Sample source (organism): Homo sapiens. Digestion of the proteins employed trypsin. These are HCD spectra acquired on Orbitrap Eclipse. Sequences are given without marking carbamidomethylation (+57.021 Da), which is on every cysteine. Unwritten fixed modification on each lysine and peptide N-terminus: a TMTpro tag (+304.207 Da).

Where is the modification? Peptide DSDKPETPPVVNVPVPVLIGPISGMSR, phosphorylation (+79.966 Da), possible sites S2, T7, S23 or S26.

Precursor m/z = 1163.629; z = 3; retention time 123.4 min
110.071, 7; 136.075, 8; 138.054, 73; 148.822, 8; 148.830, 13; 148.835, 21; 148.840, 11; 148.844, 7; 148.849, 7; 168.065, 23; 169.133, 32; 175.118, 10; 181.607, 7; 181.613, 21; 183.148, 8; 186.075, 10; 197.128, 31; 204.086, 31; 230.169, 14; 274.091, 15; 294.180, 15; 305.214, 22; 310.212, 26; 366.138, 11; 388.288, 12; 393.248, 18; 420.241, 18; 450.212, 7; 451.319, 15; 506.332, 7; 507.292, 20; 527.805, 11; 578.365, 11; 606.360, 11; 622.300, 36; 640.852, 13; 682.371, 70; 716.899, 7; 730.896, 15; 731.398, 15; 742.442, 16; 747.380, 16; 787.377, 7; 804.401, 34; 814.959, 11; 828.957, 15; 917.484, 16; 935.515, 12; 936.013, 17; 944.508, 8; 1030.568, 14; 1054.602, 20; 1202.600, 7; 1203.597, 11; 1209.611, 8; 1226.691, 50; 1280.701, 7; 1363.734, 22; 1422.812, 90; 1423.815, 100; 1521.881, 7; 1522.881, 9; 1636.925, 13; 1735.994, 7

With the modification on T7 there is a fit to b3 at 622.300, b6^2 at 640.852 and b4 at 1054.602; with it on S2 there is not. On the basis of y8 at 804.401, y12 at 1226.691 and y14 at 1422.812, the site that fits is T7, not S23. Checked against y8 at 804.401, y12 at 1226.691 and y14 at 1422.812: T7 fits, no fit for S26. Modification site T7, peptide DSDKPET(+79.97)PPVVNVPVPVLIGPISGMSR.

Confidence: very strong, 99%
Annotated peaks: 1423.82 = y14 isotope | 1422.81 = y14 | 682.37 = b7-98^2 | 1226.69 = y12 | 622.30 = b3 | 804.40 = y8 | 169.13 = int. PV-28 | 197.13 = int. PV | 310.21 = int. PVL | 1363.73 = b7-98 | 305.21 = whole tag | 507.29 = int. PPVVN | 1054.60 = b4 | 420.24 = b1 | 393.25 = int. PPVV | 936.01 = b12-98^2 isotope | 747.38 = y7 | 917.48 = y9 | 828.96 = b10-98^2 | 731.40 = b8-98^2 isotope | 730.90 = b8-98^2 | 294.18 = int. PPV | 1030.57 = y10 | 640.85 = b6^2 | 935.52 = b12-98^2 | 527.81 = b4^2 | 606.36 = int. PPVVNV | 175.12 = y1 | 1522.88 = y15 isotope | 1280.70 = b6 | 506.33 = int. PVPVL | 1521.88 = y15 | 787.38 = y8-17 | 450.21 = y4